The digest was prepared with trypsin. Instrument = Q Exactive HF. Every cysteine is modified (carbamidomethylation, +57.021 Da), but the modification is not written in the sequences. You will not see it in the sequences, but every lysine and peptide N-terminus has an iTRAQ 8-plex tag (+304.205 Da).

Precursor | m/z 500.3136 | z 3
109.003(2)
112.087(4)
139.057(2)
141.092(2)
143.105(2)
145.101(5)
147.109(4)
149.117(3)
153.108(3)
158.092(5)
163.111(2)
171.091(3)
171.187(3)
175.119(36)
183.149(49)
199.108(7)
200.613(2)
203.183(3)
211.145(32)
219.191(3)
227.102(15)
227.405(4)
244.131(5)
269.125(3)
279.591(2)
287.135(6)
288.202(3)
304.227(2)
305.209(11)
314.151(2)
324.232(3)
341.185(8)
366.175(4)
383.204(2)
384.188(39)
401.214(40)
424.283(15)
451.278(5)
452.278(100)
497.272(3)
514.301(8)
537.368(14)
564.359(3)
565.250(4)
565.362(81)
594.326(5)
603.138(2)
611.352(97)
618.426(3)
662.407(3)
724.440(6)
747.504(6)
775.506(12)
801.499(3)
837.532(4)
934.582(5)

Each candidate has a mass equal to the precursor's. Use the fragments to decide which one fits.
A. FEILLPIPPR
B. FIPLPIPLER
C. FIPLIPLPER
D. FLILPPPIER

C: FIPLIPLPER. Matched b and y ions by option: 2 for A, 9 for B, 11 for C and 6 for D.

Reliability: secure
Peak labels: 175.119 (y1 +R), 401.214 (y3 +PE), 514.301 (y4 +L), 611.352 (y5 +P), 724.440 (y6 +I), 837.532 (y7 +L), 934.582 (y8 +P), 452.278 (b1 +F), 565.362 (b2 +I), 662.407 (b3 +P), 775.506 (b4 +L), 158.092 (y1-NH3), 287.135 (y2-NH3), 383.204 (y3-H2O), 384.188 (y3-NH3), 497.272 (y4-NH3), 594.326 (y5-NH3), 424.283 (a1), 537.368 (a2), 747.504 (a4), 183.149 (IP-CO internal), 199.108 (PE-CO internal), 211.145 (IP internal), 227.102 (PE internal), 112.087 (imm R-NH3)